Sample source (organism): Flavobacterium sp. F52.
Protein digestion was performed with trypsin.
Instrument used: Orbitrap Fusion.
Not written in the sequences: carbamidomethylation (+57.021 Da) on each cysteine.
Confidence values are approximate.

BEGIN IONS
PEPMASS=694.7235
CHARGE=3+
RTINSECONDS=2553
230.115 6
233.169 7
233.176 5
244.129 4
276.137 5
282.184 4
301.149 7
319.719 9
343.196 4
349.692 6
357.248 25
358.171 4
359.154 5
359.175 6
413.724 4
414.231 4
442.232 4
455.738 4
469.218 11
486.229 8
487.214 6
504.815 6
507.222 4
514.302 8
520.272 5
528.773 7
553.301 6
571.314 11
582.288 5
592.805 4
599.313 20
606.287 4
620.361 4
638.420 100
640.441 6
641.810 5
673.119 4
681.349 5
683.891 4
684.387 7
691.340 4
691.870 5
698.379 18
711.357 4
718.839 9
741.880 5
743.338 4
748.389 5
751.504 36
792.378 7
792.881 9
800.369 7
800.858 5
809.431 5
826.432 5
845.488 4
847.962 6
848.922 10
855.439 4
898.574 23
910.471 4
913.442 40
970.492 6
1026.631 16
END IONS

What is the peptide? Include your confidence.
NAATQIVQTEQFLPLAPLK (secure)

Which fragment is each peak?
  357.25 y3
  638.42 y6
  751.50 y7
  898.57 y8
  1026.63 y9
  358.17 b4
  486.23 b5
  599.31 b6
  698.38 b7
  826.43 b8
  683.89 y12-H2O(2+)
  582.29 b6-NH3
  681.35 b7-NH3
  571.31 a6
  230.12 int. TQ
  244.13 int. AAT
  301.15 int. ATQ
  343.20 int. TQI
  359.15 int. QTE
  414.23 int. ATQI
  487.21 int. QTEQ

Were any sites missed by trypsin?
Missed cleavages: none.

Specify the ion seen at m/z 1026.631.
m/z 1026.631 is identified as y9, representing the last 9 residues (QFLPLAPLK), charge 1+.

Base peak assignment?
The ion y6 accounts for m/z 638.420: the last 6 residues (PLAPLK), charge 1+.

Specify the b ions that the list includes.
b4, b5, b6, b7 and b8.